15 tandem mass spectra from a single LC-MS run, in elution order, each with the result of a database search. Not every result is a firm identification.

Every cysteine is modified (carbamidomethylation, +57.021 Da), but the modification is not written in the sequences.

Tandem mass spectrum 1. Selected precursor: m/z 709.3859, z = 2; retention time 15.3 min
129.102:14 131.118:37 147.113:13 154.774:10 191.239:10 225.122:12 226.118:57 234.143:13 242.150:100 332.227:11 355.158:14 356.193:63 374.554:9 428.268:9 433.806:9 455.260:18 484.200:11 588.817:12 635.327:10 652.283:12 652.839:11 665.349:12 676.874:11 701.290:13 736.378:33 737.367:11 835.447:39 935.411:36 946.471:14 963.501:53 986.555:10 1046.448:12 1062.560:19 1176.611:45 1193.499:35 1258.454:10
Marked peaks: 129.102 [y1-H2O] | 147.113 [y1] | 225.122 [b2-NH3] | 242.150 [b2] | 332.227 [y3] | 356.193 [b3] | 455.260 [b4] | 588.817 [y11++] | 635.327 [y6] | 652.839 [y12++] | 665.349 [b6-NH3] | 736.378 [y7] | 835.447 [y8] | 946.471 [y9-NH3] | 963.501 [y9] | 1062.560 [y10] | 1176.611 [y11]
Sequences that fit: {"LQNVQVTTSN[+0.9840]GKK": "90%"}
Elemental formula: C59H104N18O22; Precursor error: -0.0 ppm; Share of listed intensity explained: 59%; Measured neutral mass: 1416.757 Da; Order not fixed by the main ion series: T8-N10, G11-K12

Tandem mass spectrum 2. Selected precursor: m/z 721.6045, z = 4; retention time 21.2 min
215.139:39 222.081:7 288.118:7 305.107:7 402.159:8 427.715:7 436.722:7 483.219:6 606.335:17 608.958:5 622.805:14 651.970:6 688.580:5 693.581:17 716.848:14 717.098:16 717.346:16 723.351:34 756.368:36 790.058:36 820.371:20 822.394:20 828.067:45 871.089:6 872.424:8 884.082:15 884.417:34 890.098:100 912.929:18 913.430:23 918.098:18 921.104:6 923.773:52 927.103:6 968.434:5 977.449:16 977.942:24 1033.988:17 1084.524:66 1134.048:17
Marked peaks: 215.139 [b2] | 288.118 [internal TGE] | 402.159 [internal TGEN] | 427.715 [y7-H2O++] | 436.722 [y7++] | 606.335 [y5] | 608.958 [y15+++] | 622.805 [y10++] | 651.970 [y16+++] | 716.848 [precursor-H2O++++] | 717.098 [precursor-NH3++++] | 717.346 [precursor-NH3++++ isotope] | 723.351 [y18+++] | 756.368 [y19+++] | 790.058 [y20+++] | 820.371 [y13++] | 828.067 [y21+++] | 871.089 [y22+++] | 872.424 [y7] | 884.417 [y14++] | 890.098 [y23+++] | 912.929 [y15++] | 913.430 [y15++ isotope] | 923.773 [y24+++] | 968.434 [y16-H2O++] | 977.449 [y16++] | 977.942 [y16++ isotope] | 1033.988 [y17++] | 1084.524 [y18++] | 1134.048 [y19++]
Sequences that fit: {"LTGENTVTIEGKHEEKEDEHGQVFR isolated at M+1": "98%"}
Elemental formula: C122H192N36O45; Share of listed intensity explained: 87%; Measured neutral mass: 2882.389 Da (M+1 peak); Order not fixed by the main ion series: H13-E15, K16-D18, E19-H20, G21-R25

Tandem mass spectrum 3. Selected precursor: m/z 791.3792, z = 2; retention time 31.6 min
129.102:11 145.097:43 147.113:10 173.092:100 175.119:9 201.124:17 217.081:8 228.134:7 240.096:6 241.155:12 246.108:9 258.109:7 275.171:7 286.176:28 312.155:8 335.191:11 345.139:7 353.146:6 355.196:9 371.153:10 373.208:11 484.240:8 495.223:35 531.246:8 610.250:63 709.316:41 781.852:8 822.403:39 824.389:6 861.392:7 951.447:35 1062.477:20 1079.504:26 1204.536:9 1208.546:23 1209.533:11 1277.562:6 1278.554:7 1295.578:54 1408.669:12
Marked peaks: 129.102 [y1-H2O] | 145.097 [a2] | 147.113 [y1] | 173.092 [b2] | 201.124 [internal LS] | 217.081 [internal SE] | 240.096 [internal EQ-H2O] | 258.109 [internal EQ] | 286.176 [b3] | 335.191 [y3] | 345.139 [internal SEQ] | 355.196 [b4-H2O] | 373.208 [b4] | 484.240 [b5-H2O] | 495.223 [y4] | 531.246 [y9-H2O++] | 610.250 [y5] | 709.316 [y6] | 822.403 [y7] | 951.447 [y8] | 1062.477 [y9-NH3] | 1079.504 [y9] | 1208.546 [y10] | 1277.562 [y11-H2O] | 1278.554 [y11-NH3] | 1295.578 [y11] | 1408.669 [y12]
Sequences that fit: {"TALSEQELVDCSTK isolated at M+1": "99%"}
Elemental formula: C64H109N17O27S; Share of listed intensity explained: 85%; Measured neutral mass: 1580.744 Da (M+1 peak); Order not fixed by the main ion series: T1-A2, S12-T13

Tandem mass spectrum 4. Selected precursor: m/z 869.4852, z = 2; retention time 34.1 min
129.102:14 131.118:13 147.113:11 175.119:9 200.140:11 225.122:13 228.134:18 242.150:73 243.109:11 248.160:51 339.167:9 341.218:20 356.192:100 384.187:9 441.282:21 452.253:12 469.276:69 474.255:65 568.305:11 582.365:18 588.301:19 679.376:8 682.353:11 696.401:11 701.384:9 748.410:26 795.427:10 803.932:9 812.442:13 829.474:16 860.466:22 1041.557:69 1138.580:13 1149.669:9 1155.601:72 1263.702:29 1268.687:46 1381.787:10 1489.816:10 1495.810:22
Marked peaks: 129.102 [y1-H2O] | 147.113 [y1] | 200.140 [internal NL-CO] | 225.122 [b2-NH3] | 228.134 [internal NL] | 242.150 [b2] | 243.109 [internal QN] | 248.160 [y2] | 339.167 [b3-NH3] | 341.218 [internal NLI] | 356.192 [b3] | 441.282 [a4] | 452.253 [b4-NH3] | 469.276 [b4] | 474.255 [y4] | 568.305 [internal PDKLN] | 582.365 [b5] | 588.301 [y5] | 679.376 [b6-NH3] | 696.401 [b6] | 701.384 [y6] | 748.410 [y13++] | 803.932 [y14-NH3++] | 812.442 [y14++] | 829.474 [y7] | 860.466 [precursor-NH3++] | 1041.557 [y9] | 1138.580 [y10-NH3] | 1149.669 [b10] | 1155.601 [y10] | 1263.702 [b11] | 1268.687 [y11] | 1489.816 [b13] | 1495.810 [y13]
Sequences that fit: {"IQNLINPDKLNPETK isolated at M+1": "99%"}
Elemental formula: C76H129N21O25; Share of listed intensity explained: 94%; Measured neutral mass: 1736.956 Da (M+1 peak); Order not fixed by the main ion series: P7-D8, P12-E13

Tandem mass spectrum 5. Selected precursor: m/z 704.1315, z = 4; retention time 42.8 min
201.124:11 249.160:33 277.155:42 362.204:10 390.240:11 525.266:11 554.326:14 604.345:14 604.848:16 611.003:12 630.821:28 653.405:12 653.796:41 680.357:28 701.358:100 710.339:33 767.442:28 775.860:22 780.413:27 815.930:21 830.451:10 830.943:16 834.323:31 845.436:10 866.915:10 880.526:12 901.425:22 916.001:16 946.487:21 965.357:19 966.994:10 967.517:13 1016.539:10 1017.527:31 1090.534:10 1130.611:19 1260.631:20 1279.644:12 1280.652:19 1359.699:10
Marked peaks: 362.204 [y4] | 525.266 [y5] | 554.326 [b6] | 630.821 [y12++] | 653.405 [b7] | 680.357 [y13++] | 767.442 [b8] | 780.413 [y15++] | 815.930 [y16++] | 880.526 [b9] | 966.994 [y19++] | 967.517 [b20-NH3++] | 1090.534 [y10] | 1260.631 [y12] | 1359.699 [y13]
Sequences that fit: {"KAPGSIVNISSQASLVGLNNHTVYGASK isolated at M+1": "90%"}
Elemental formula: C122H202N36O40; Share of listed intensity explained: 30%; Measured neutral mass: 2812.497 Da (M+1 peak); Order not fixed by the main ion series: K1-I6, S10-Q12, S14-L15, G17-L18, N19-V23, G25-K28

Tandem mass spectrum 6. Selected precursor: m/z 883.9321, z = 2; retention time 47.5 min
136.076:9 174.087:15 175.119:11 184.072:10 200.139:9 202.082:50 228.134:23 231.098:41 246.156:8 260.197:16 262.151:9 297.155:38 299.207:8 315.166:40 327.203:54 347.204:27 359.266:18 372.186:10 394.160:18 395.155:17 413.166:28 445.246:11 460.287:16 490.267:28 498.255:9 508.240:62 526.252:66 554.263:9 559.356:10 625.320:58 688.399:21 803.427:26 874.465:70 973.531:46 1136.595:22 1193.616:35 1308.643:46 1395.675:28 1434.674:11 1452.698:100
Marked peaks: 136.076 [imm(Y)] | 174.087 [a2] | 175.119 [y1] | 184.072 [b2-H2O] | 202.082 [b2] | 246.156 [y2] | 297.155 [b3-H2O] | 315.166 [b3] | 347.204 [y3] | 372.186 [b4] | 460.287 [y4] | 559.356 [y5] | 688.399 [y6] | 803.427 [y7] | 874.465 [y8] | 973.531 [y9] | 1136.595 [y10] | 1193.616 [y11] | 1308.643 [y12] | 1395.675 [y13] | 1434.674 [y14-H2O] | 1452.698 [y14]
Sequences that fit: {"NSIGSN[+0.9840]GYVADEVITAR": "99%"}
Elemental formula: C74H119N21O29; Precursor error: +0.8 ppm; Share of listed intensity explained: 57%; Measured neutral mass: 1765.850 Da; Order not fixed by the main ion series: N1-S2

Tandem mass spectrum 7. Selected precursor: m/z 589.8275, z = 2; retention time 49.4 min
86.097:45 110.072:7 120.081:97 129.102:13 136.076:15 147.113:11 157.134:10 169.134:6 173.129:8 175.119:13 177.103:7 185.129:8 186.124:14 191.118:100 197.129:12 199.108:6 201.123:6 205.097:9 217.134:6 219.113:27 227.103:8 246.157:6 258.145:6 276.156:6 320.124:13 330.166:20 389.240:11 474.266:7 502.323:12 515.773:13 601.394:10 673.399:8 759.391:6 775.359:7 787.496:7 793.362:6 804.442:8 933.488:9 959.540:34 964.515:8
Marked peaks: 86.097 [imm(L/I)] | 120.081 [imm(F)] | 129.102 [y1-H2O] | 147.113 [y1] | 177.103 [internal FG-CO] | 191.118 [a2] | 205.097 [internal FG] | 219.113 [b2] | 258.145 [y2-H2O] | 276.156 [y2] | 320.124 [internal FGD] | 389.240 [y3] | 502.323 [y4] | 601.394 [y5] | 787.496 [y7] | 959.540 [y9]
Sequences that fit: {"AFGDSVVLLEK isolated at M+1": "99%"}
Elemental formula: C54H88N12O17; Share of listed intensity explained: 65%; Measured neutral mass: 1177.640 Da (M+1 peak); Order not fixed by the main ion series: A1-F2, G3-D4, S5-V6

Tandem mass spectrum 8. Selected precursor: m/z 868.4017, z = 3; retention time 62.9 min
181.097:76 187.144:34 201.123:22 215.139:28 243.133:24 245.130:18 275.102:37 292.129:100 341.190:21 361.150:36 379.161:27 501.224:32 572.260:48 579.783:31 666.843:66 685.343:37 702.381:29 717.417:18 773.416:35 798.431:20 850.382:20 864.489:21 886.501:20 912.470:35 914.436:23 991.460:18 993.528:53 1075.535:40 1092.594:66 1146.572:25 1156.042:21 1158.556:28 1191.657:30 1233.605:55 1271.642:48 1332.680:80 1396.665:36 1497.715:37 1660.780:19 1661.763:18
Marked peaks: 201.123 [internal SI] | 215.139 [internal IE-CO] | 243.133 [internal IE] | 275.102 [b2-NH3] | 292.129 [b2] | 341.190 [y3] | 361.150 [b3-H2O] | 379.161 [b3] | 501.224 [y4] | 572.260 [y5] | 685.343 [y6] | 798.431 [y7] | 912.470 [y8] | 991.460 [y17++] | 1075.535 [y9] | 1146.572 [y10] | 1156.042 [y20++] | 1233.605 [y11] | 1396.665 [y12] | 1497.715 [y13] | 1660.780 [y14]
Sequences that fit: {"YQSIESSFYTYSAYNLLACHGK isolated at M+1": "99%"}
Elemental formula: C118H168N28O37S; Share of listed intensity explained: 50%; Measured neutral mass: 2602.183 Da (M+1 peak); Order not fixed by the main ion series: Y1-Q2, I4-E5, S6-F8, H20-K22

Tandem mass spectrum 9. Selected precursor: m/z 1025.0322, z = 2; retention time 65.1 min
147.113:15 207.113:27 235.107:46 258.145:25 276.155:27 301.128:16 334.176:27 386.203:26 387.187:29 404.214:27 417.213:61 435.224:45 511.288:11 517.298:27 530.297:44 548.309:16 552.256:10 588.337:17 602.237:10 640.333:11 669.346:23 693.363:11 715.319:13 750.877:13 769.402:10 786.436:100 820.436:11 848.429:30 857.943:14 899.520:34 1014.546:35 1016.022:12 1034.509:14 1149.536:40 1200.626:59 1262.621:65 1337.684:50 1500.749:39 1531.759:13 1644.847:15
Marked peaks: 147.113 [y1] | 207.113 [a2] | 235.107 [b2] | 258.145 [y2-H2O] | 276.155 [y2] | 301.128 [internal YH] | 334.176 [b3] | 386.203 [y3-H2O] | 387.187 [y3-NH3] | 404.214 [y3] | 417.213 [b4-H2O] | 435.224 [b4] | 511.288 [internal PTALQ] | 517.298 [y4] | 530.297 [b5-H2O] | 548.309 [b5] | 552.256 [internal HWDI] | 588.337 [y5] | 602.237 [internal YHWD] | 640.333 [internal PTALQE] | 669.346 [y11++] | 693.363 [b6-H2O] | 750.877 [y12++] | 769.402 [y7-NH3] | 786.436 [y7] | 820.436 [a7] | 848.429 [b7] | 857.943 [y14++] | 899.520 [y8] | 1014.546 [y9] | 1016.022 [precursor-NH3++] | 1034.509 [b8] | 1149.536 [b9] | 1200.626 [y10] | 1262.621 [b10] | 1337.684 [y11] | 1500.749 [y12] | 1531.759 [b13] | 1644.847 [b14]
Sequences that fit: {"SFVTIYHWDIPTALQEK isolated at M+1": "99%"}
Elemental formula: C97H142N22O27; Share of listed intensity explained: 99%; Measured neutral mass: 2048.050 Da (M+1 peak); Order not fixed by the main ion series: S1-F2, P11-T12

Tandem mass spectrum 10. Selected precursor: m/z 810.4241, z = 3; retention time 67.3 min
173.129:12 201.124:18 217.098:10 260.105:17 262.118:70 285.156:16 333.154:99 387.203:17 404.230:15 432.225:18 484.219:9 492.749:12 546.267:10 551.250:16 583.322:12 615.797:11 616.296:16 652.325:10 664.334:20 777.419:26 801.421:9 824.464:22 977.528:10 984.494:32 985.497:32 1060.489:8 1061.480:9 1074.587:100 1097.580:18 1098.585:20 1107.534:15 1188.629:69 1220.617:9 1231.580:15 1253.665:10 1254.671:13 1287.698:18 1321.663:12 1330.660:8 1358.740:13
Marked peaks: 260.105 [b2] | 492.749 [y9++] | 583.322 [y5] | 615.797 [b11++] | 616.296 [b11++ isotope] | 824.464 [y8] | 984.494 [y9] | 985.497 [y9 isotope] | 1060.489 [b9] | 1097.580 [y10] | 1098.585 [y10 isotope] | 1253.665 [y12] | 1254.671 [y12 isotope]
Sequences that fit: {"MQSEKPDIMLGVICGALHIADK isolated at M+3": "90%"}
Elemental formula: C104H176N28O32S3; Share of listed intensity explained: 25%; Measured neutral mass: 2428.250 Da (M+3 peak); Order not fixed by the main ion series: M1-Q2, S3-M9, G15-L17, H18-K22

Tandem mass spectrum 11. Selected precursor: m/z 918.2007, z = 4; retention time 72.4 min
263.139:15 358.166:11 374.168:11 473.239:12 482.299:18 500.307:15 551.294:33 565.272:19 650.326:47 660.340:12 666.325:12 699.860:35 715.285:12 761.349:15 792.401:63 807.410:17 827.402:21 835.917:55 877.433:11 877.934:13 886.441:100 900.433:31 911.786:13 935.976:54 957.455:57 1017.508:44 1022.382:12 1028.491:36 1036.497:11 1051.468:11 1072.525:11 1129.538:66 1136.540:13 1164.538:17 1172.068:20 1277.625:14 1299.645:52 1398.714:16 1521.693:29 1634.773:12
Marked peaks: 263.139 [internal YV] | 374.168 [internal TSGQ] | 482.299 [b5-H2O] | 500.307 [b5] | 551.294 [y5] | 565.272 [y11++] | 650.326 [y13++] | 660.340 [b6] | 666.325 [y6] | 699.860 [y14++] | 792.401 [y16++] | 807.410 [b7] | 827.402 [y17-NH3++] | 835.917 [y17++] | 877.433 [y18-H2O++] | 877.934 [y18-NH3++] | 886.441 [y18++] | 900.433 [y8] | 935.976 [y19++] | 957.455 [y9] | 1017.508 [y20++] | 1028.491 [y10] | 1129.538 [y11] | 1136.540 [a11] | 1164.538 [b11] | 1277.625 [b12] | 1299.645 [y13] | 1398.714 [y14] | 1521.693 [b14] | 1634.773 [b15]
Sequences that fit: {"IISSVCFGGENLDELYVTSGQVGITAGPHDGATFR isolated at M+2": "99%"}
Elemental formula: C160H247N43O54S; Share of listed intensity explained: 88%; Measured neutral mass: 3668.774 Da (M+2 peak); Order not fixed by the main ion series: I1-V5, G8-N11, D13-E14, G20-Q21, G23-I24, P28-H29, G31-R35

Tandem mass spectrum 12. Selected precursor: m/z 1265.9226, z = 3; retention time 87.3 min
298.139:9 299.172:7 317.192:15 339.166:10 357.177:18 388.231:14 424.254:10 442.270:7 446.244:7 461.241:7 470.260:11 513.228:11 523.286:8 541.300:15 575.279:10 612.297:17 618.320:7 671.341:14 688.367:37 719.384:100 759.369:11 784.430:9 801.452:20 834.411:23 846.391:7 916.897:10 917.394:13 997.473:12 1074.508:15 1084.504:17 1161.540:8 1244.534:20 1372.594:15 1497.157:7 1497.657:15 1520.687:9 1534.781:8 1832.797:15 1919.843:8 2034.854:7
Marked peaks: 298.139 [internal PAE] | 299.172 [internal NIA] | 317.192 [y3] | 339.166 [b3-H2O] | 357.177 [b3] | 388.231 [y4] | 470.260 [b4] | 523.286 [b5-H2O] | 541.300 [b5] | 671.341 [b6-NH3] | 688.367 [b6] | 719.384 [y7] | 784.430 [b7-NH3] | 801.452 [b7] | 834.411 [y8] | 916.897 [y16++] | 917.394 [y16++ isotope] | 997.473 [y9] | 1084.504 [y10] | 1244.534 [y11] | 1372.594 [y12] | 1497.657 [y27++] | 1832.797 [y16] | 1919.843 [y17] | 2034.854 [y18]
Sequences that fit: {"EINIAFIPAESQ[+0.9840]VFSLDSPDTFQCSYDPSFAAAR isolated at M+1": "75%", "EINIAFIPAESQVFSLDSPDTFQCSYDPSFAAAR isolated at M+2": "15%"}
The extra dalton could be deamidation or an isotope peak.
Measured neutral mass: 3794.746 Da (M+1 peak)

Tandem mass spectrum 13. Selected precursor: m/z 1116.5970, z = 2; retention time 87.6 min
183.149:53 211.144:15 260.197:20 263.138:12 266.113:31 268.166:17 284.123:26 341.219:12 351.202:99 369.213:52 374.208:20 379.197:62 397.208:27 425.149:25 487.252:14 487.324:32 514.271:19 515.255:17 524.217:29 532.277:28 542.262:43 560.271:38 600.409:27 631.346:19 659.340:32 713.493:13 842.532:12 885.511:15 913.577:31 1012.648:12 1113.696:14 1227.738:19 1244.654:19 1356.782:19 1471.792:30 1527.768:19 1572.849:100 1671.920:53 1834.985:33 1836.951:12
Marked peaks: 183.149 [internal PI-CO] | 211.144 [internal PI] | 260.197 [y2] | 263.138 [internal YV] | 266.113 [b3-H2O] | 268.166 [internal GPI] | 284.123 [b3] | 341.219 [internal IIN] | 369.213 [a4] | 374.208 [internal PIY] | 379.197 [b4-H2O] | 397.208 [b4] | 487.324 [y4] | 532.277 [a5] | 542.262 [b5-H2O] | 560.271 [b5] | 600.409 [y5] | 631.346 [a6] | 659.340 [b6] | 713.493 [y6] | 842.532 [y7] | 913.577 [y8] | 1012.648 [y9] | 1113.696 [y10] | 1227.738 [y11] | 1356.782 [y12] | 1471.792 [y13] | 1572.849 [y14] | 1671.920 [y15] | 1834.985 [y16]
Sequences that fit: {"EGPIYVTDENTVAEIINILK isolated at M+1": "99%"}
Elemental formula: C100H163N23O34; Share of listed intensity explained: 77%; Measured neutral mass: 2231.179 Da (M+1 peak); Order not fixed by the main ion series: E1-P3, N17-I18, L19-K20

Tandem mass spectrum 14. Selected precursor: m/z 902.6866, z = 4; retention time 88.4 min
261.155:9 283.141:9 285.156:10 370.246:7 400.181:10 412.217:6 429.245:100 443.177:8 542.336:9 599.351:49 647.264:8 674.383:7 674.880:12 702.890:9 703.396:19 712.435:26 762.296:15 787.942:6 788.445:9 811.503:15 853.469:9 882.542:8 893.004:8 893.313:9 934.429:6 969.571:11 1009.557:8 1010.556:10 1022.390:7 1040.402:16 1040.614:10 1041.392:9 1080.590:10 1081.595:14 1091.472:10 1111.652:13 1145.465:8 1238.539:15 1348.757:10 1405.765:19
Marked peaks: 261.155 [y2] | 283.141 [internal PAN] | 400.181 [internal PSSQ] | 412.217 [y4-NH3] | 429.245 [y4] | 443.177 [internal PTED] | 599.351 [y6] | 647.264 [internal PTEDGF] | 712.435 [y7] | 811.503 [y8] | 882.542 [y9] | 969.571 [y10] | 1040.614 [y11] | 1091.472 [b10] | 1111.652 [y12] | 1238.539 [b11]
Sequences that fit: {"VVPTEDGFDMFPSSQWMDANQLAASAVLGIPANK isolated at M+1": "85%", "something unlisted": "15%"}
Elemental formula: C160H244N40O51S2; Share of listed intensity explained: 55%; Measured neutral mass: 3606.717 Da (M+1 peak); Order not fixed by the main ion series: V1-M10, P12-L22, G29-I30, P31-A32, N33-K34

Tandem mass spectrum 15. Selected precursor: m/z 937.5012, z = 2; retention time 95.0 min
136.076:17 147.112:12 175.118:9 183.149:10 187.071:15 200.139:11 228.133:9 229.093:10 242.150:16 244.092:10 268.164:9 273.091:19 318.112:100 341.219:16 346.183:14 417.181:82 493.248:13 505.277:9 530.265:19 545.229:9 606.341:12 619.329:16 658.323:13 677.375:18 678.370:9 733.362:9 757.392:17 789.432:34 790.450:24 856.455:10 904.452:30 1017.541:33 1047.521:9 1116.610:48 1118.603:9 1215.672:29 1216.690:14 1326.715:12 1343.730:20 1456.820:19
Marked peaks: 147.112 [y1] | 187.071 [b2] | 200.139 [internal QV-CO] | 228.133 [internal QV] | 229.093 [internal NN] | 242.150 [internal IQ] | 318.112 [b3] | 341.219 [internal VIQ] | 417.181 [b4] | 505.277 [y4] | 530.265 [b5] | 619.329 [y5] | 658.323 [b6] | 757.392 [b7] | 789.432 [y7] | 856.455 [b8] | 904.452 [y8] | 1017.541 [y9] | 1116.610 [y10] | 1215.672 [y11] | 1326.715 [y12-NH3] | 1343.730 [y12] | 1456.820 [y13]
Sequences that fit: {"DAMVIQVVLDGINNMLK isolated at M+1": "99%"}
Elemental formula: C81H141N21O25S2; Share of listed intensity explained: 73%; Measured neutral mass: 1872.988 Da (M+1 peak); Order not fixed by the main ion series: D1-A2, G11-I12, N14-L16

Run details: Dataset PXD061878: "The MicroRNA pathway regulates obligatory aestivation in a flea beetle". Biological source: Psylliodes chrysocephalus. Recorded for this sample: material: whole body, adult females (pool of 4). Digestion of the proteins employed trypsin. MS instrument: Q Exactive | fragmentation: HCD.